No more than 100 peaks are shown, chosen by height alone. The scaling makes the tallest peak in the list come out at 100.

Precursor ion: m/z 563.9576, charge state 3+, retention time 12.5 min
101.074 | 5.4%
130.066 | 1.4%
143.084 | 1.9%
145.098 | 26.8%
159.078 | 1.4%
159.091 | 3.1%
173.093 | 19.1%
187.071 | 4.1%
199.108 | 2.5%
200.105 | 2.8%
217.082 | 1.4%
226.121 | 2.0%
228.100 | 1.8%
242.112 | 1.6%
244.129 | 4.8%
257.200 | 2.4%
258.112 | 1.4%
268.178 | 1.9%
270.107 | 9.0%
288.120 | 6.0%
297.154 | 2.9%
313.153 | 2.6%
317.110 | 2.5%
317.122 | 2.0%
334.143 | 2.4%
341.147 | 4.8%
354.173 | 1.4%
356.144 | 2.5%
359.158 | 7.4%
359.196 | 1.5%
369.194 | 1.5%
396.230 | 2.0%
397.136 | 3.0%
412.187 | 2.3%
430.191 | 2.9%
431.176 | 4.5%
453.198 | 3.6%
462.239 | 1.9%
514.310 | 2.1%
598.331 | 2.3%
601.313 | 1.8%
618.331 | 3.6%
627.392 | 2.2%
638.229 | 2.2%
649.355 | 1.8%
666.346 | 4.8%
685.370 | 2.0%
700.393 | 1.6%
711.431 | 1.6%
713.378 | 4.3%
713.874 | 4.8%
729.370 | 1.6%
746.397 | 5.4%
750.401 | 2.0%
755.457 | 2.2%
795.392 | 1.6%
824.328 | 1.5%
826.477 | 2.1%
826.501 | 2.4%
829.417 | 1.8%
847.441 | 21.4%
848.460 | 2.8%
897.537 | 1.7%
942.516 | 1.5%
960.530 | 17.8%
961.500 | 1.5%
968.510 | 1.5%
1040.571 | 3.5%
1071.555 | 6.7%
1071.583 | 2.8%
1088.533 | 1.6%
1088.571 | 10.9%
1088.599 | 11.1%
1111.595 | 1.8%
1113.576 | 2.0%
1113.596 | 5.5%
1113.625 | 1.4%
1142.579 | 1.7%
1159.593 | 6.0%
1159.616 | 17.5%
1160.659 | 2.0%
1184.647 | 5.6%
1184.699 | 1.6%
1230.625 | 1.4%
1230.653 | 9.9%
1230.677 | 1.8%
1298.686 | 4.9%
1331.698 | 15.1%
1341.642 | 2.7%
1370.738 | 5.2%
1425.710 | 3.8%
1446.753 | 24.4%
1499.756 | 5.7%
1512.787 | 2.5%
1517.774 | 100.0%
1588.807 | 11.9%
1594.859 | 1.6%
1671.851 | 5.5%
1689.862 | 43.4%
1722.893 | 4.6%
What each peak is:
ion	m/z
y2 +WE	334.143
y3 +K	462.239
y4 +R	618.331
y5 +Q	746.397
y6 +T	847.441
y7 +I	960.530
y8 +Q	1088.571
y9 +A	1159.616
y10 +A	1230.653
y11 +T	1331.698
y11++	666.346
y12 +D	1446.753
y13 +A	1517.774
y14 +A	1588.807
b2 +TA	173.093
b3 +A	244.129
b4 +D	359.158
y4-NH3	601.313
y5-NH3	729.370
y6-H2O	829.417
y7-H2O	942.516
y8-NH3	1071.555
y9-NH3	1142.579
y13-H2O	1499.756
b3-H2O	226.121
b4-H2O	341.147
a2	145.098
precursor	1689.862
AD-CO internal	159.078
AD internal	187.071
AQ internal	200.105
DT internal	217.082
ADT-H2O internal	270.107
ADT internal	288.120
TQRK internal	514.310
immonium W	159.091
Possible sequences:
  TAADTAAQITQRKWE [0.99]
Modifications: none | Elemental formula: C72H116N22O25 | Theoretical neutral mass: 1688.8482 Da | Precursor mass error: +1.6 ppm | Intensity explained: 70% | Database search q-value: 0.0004 | Protein match: HLA class I histocompatibility antigen, B alpha chain (HLA-B, P01889) | Observed mass: 1688.851 Da | Order not fixed by the main ion series: W14-E15

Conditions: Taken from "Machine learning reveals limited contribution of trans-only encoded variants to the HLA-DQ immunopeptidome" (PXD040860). The biological material was derived from Homo sapiens. Sample conditions: run type: fraction series; strain: IHW09090; material: HLA-homozygous B lymphoblastoid cells; medium: RPMI with 15% fetal bovine serum and sodium pyruvate; extract: HLA-DQ-bound peptides (SPVL3 antibody affinity eluate); fraction: RP-HPLC fraction 20. The peptides were measured without protease digestion. Acquisition was done on TripleTOF 5600.